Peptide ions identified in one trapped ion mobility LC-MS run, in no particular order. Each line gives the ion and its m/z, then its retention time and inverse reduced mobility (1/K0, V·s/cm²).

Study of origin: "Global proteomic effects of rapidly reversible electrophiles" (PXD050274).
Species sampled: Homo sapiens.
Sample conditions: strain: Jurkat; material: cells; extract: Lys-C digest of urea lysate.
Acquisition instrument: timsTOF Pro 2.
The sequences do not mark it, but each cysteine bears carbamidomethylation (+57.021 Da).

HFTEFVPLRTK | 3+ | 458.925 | 27.1 min | 0.767
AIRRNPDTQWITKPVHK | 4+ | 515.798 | 19.9 min | 0.861
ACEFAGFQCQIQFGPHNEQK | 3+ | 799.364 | 33.8 min | 0.937
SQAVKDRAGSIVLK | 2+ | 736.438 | 19.7 min | 1.016
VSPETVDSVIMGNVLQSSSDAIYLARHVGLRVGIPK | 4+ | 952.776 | 52.9 min | 1.152
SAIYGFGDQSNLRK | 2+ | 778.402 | 26.6 min | 1.063
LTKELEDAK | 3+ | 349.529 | 16.2 min | 0.720
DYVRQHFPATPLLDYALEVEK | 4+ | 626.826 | 43.3 min | 0.914
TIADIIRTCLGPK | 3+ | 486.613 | 38.7 min | 0.820
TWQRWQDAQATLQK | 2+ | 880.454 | 27.7 min | 1.119
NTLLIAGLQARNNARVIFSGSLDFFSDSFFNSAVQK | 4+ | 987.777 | 52.0 min | 1.177
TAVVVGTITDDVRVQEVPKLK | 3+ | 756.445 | 33.3 min | 1.038
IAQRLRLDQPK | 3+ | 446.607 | 19.3 min | 0.765
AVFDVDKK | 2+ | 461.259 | 20.4 min | 0.820
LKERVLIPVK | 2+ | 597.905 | 23.2 min | 0.960
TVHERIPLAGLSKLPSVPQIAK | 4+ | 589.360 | 34.0 min | 0.922
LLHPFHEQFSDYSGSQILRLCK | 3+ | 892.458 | 33.8 min | 1.132
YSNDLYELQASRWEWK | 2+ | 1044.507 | 37.4 min | 1.254
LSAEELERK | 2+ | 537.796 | 21.4 min | 0.899
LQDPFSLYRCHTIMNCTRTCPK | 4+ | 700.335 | 30.9 min | 0.942
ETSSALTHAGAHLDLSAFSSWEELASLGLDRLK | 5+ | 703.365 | 49.8 min | 1.024
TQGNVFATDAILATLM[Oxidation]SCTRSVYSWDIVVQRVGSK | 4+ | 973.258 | 51.7 min | 1.140
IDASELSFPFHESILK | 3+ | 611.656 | 41.6 min | 0.876
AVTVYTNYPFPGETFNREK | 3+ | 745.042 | 34.1 min | 0.901